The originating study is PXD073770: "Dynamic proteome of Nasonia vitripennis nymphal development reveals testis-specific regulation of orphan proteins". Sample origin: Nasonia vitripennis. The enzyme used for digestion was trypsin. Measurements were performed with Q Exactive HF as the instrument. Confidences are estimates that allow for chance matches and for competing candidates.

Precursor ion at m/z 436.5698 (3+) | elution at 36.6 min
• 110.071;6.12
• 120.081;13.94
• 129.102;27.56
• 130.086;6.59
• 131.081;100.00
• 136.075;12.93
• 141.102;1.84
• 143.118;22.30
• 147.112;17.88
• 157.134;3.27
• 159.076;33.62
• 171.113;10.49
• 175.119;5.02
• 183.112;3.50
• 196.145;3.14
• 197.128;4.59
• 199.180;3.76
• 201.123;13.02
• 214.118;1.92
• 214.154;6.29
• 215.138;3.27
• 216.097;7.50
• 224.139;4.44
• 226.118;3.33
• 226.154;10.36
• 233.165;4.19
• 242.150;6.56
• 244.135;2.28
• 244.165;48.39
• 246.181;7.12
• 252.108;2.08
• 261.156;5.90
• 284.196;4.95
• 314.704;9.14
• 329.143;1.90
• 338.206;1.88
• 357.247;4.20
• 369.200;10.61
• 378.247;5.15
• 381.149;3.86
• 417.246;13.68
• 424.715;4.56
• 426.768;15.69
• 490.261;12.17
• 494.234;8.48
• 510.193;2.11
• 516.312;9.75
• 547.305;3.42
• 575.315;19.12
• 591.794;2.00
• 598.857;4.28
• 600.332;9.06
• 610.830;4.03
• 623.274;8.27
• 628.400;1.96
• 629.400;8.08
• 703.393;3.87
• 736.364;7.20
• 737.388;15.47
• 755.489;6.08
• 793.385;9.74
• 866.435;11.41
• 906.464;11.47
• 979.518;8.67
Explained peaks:
- 147.112: y1 +K
- 244.165: y2 +P
- 357.247: y3 +L
- 600.332: y5 +NE
- 737.388: y6 +H
- 369.200: y6(2+)
- 866.435: y7 +E
- 979.518: y8 +L
- 490.261: y8(2+)
- 575.315: y10(2+) +GL
- 610.830: y11(2+) +A
- 159.076: b2 +SA
- 216.097: b3 +G
- 129.102: y1-H2O
- 130.086: y1-NH3
- 226.154: y2-H2O
- 424.715: y7-H2O(2+)
- 131.081: a2
- 143.118: int GL-CO
- 171.113: int GL
- 242.150: int AGL
- 252.108: int HN
- 284.196: int GLL
- 381.149: int EHN
- 494.234: int LEHN
- 510.193: int EHNE
- 110.071: Imm-H
Best candidate: SAGLLEHNELPK
ID confidence: high
Modifications: none; Share of listed intensity explained: 65%; Backbone bonds with an ion: 10 of 11; Precursor neutral mass: 1306.688 Da